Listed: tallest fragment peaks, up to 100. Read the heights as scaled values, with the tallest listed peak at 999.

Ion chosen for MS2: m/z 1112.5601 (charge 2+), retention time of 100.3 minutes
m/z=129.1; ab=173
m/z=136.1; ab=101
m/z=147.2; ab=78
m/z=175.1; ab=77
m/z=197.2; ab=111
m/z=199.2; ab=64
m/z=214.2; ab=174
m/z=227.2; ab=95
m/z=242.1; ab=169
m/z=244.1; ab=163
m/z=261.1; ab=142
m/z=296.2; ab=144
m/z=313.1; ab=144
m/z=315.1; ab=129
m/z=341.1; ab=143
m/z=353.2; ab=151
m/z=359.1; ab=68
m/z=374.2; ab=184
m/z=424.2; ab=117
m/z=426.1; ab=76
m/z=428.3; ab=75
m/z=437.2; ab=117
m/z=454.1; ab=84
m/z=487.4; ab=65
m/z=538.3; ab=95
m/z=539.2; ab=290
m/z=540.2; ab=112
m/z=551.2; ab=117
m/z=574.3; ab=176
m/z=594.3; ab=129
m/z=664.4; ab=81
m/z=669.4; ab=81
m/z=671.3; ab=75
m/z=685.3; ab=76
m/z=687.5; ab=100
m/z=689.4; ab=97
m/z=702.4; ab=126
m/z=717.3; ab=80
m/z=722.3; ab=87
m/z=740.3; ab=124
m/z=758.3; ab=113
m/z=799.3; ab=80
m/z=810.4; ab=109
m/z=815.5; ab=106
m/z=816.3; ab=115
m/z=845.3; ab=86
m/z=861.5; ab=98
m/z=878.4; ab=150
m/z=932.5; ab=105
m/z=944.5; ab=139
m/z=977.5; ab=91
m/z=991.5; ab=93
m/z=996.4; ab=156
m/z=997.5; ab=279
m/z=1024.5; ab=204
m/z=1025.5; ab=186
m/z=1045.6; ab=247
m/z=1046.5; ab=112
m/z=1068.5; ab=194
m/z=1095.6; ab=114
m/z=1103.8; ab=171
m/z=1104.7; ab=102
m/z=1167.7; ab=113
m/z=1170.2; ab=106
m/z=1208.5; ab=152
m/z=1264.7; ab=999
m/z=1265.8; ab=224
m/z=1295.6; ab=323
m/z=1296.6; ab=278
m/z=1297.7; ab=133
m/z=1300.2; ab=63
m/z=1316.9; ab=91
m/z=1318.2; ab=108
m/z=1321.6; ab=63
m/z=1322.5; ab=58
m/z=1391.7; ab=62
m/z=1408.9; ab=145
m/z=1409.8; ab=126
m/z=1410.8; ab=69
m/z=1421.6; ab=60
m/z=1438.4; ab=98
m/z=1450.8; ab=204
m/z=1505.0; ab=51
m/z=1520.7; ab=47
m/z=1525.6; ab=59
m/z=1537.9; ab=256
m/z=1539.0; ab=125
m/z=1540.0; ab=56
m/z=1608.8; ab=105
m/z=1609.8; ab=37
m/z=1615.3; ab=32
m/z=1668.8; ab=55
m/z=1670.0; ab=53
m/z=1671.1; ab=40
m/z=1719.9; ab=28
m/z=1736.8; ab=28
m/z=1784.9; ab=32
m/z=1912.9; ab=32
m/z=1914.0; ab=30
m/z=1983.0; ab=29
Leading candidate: QLAGADMEISYTELQSILNK
P(correct): 99%
Other possibilities: nothing close
Chemical formula: C96H158N24O34S; Calculated monoisotopic mass: 2223.1093 Da; Bond coverage: 16 of 19; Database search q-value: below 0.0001; Precursor neutral mass: 2223.106 Da; Stretches of unproven order: Q1-L2, G4-D6
Ions assigned: 147.2 y1, 261.1 y2, 374.2 y3, 487.4 y4, 574.3 y5, 702.4 y6, 815.5 y7, 944.5 y8, 1045.6 y9, 1208.5 y10, 1295.6 y11, 1408.9 y12, 1537.9 y13, 1668.8 y14, 1983.0 y18, 242.1 b2, 313.1 b3, 816.3 b8, 129.1 y1-H2O, 244.1 y2-NH3, 1520.7 y13-NH3, 296.2 b3-NH3, 353.2 b4-NH3, 424.2 b5-NH3, 538.3 b6-H2O, 539.2 b6-NH3, 669.4 b7-H2O, 799.3 b8-NH3, 1719.9 b16-H2O, 214.2 a2, 1103.8 p-H2O^2+, 136.1 Imm-Y, 540.2 b6-NH3 isotope, 1046.5 y9 isotope, 1296.6 y11 isotope, 1409.8 y12 isotope, 1539.0 y13 isotope, 1670.0 y14 isotope

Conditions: The origin of the sample is Xenopus laevis. The sample: material: egg extract; extract: biotinylated H3.3 N-terminal tail peptide pull-down, streptavidin beads. Proteins were digested with trypsin. For these measurements the instrument was Orbitrap Fusion and fragmentation was done by HCD. Fragment m/z values are accurate only to about 0.5.